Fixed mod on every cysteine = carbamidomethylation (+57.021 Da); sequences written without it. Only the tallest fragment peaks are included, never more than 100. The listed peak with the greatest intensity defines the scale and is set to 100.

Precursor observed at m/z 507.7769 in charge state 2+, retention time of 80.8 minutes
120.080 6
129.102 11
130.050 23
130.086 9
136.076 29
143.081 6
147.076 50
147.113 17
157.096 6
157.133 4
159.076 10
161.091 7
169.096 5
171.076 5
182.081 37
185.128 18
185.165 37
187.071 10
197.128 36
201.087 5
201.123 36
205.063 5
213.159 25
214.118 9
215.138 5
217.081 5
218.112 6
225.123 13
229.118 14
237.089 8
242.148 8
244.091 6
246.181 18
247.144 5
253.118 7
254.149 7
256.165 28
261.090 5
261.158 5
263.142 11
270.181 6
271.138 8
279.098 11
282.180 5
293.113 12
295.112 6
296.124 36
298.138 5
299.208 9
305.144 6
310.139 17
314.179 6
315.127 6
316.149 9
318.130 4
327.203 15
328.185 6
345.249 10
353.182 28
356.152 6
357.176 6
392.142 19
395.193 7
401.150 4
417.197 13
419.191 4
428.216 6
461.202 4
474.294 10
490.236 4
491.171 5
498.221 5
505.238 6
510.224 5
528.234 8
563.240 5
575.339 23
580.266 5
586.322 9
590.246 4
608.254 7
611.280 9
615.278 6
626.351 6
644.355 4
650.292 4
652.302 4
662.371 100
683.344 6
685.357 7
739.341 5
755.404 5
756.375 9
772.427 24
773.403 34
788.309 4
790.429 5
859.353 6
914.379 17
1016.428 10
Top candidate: (-17.03)-QLQSTEVVK
Confidence: almost certain, 99%
Close rivals: none found
Elemental formula: C44H75N11O16
Intensity explained: 29%
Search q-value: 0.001
Protein: Tyrosine--tRNA ligase (tyrS, A0A857A6H5)
Location: 87-95
Species: Schaalia odontolytica
Measured neutral mass: 1013.539 Da
Order not fixed by the main ion series: Q1-L2
Peak identities:
y6 662.37
a2 197.13
y7-NH3 773.40
b3 353.18
y5 575.34
y2 246.18
y1 147.11
b2 225.12
int. STEV 417.20
y1-H2O 129.10
y4 474.29
y3 345.25
y1-NH3 130.09
int. EVV 328.19
y7 790.43
int. STE 318.13
y6-H2O 644.36

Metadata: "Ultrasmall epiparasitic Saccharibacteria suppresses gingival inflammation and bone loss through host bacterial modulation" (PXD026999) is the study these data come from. The sample is from Schaalia odontolytica. Conditions of this sample: material: cell wall; medium: brain heart infusion (BHI) broth; time: 24 h growth; extract: mutanolysin-released cell wall proteins. For digestion, trypsin was used. Instrument of acquisition: Orbitrap Fusion.